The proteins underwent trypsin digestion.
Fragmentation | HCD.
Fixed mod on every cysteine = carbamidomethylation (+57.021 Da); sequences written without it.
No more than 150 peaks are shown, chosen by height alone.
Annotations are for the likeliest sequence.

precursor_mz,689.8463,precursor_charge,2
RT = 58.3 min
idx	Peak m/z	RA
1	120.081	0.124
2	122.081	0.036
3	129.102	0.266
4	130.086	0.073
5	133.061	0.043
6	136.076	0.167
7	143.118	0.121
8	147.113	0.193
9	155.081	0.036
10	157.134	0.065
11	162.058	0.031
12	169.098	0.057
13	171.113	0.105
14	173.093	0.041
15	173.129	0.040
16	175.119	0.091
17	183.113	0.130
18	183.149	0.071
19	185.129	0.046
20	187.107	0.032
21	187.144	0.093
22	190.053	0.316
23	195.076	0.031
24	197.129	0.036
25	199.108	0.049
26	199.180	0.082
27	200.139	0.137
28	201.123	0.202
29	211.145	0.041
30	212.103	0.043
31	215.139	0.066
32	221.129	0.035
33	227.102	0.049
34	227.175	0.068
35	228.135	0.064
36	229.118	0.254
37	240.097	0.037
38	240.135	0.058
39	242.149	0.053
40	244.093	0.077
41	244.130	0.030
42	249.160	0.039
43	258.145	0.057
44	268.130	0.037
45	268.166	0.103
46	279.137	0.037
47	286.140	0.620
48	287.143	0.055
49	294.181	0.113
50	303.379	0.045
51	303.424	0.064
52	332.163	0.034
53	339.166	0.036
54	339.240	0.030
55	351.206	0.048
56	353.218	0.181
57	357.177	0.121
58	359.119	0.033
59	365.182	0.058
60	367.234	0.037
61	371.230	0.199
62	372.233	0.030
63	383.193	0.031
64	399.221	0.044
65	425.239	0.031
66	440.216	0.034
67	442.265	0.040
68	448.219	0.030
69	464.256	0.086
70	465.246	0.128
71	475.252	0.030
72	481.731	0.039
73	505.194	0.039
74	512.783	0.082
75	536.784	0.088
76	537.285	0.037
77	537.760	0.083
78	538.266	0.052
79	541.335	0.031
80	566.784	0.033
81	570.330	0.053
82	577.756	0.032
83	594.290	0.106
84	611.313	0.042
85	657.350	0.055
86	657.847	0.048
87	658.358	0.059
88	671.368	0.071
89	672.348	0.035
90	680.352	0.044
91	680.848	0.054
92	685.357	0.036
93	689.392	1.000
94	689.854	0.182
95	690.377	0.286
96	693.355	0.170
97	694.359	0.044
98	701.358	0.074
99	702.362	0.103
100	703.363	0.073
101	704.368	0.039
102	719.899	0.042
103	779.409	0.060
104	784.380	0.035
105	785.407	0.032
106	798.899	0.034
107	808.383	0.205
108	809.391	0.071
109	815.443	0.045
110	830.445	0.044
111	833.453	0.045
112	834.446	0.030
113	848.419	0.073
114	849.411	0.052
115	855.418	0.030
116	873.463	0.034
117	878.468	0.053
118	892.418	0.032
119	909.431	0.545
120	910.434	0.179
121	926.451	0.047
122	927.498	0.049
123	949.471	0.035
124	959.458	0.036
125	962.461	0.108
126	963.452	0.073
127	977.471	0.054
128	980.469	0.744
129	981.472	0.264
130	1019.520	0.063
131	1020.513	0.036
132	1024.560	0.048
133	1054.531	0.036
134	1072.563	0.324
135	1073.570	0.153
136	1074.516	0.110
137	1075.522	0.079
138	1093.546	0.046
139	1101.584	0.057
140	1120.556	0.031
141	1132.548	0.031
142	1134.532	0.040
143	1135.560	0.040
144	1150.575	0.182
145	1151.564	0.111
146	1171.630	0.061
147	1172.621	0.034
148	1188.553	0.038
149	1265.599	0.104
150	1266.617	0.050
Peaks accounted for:
  147.113 y1
  294.181 y2
  351.206 y3
  465.246 y4
  594.290 y5
  693.355 y6
  808.383 y7
  909.431 y8
  980.469 y9
  1093.546 y10
  1150.575 y11
  1265.599 y12
  229.118 b2
  286.140 b3
  399.221 b4
  785.407 b8
  129.102 y1-H2O
  130.086 y1-NH3
  448.219 y4-NH3
  962.461 y9-H2O
  481.731 y9-H2O^2
  566.784 y11-H2O^2
  268.130 b3-H2O
  201.123 a2
  258.145 a3
  371.230 a4
  143.118 GL-CO internal
  155.081 AT-H2O internal
  157.134 LA-CO internal
  171.113 GL internal
  173.093 AT internal
  185.129 LA internal
  242.149 GLA internal
  244.093 EN internal
  357.177 DGLA internal
  120.081 immonium F
  287.143 b3 iso1
  372.233 a4 iso1
  694.359 y6 iso1
  809.391 y7 iso1
  910.434 y8 iso1
  981.472 y9 iso1
Likeliest peptide: LDGLATDVENGFK (very strong)
Formula: C60H95N15O22; Theoretical neutral mass: 1377.6776 Da; Explained intensity: 43%; Bonds covered: 12 of 12; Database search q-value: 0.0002; Observed mass: 1377.678 Da; Order not fixed by the main ion series: none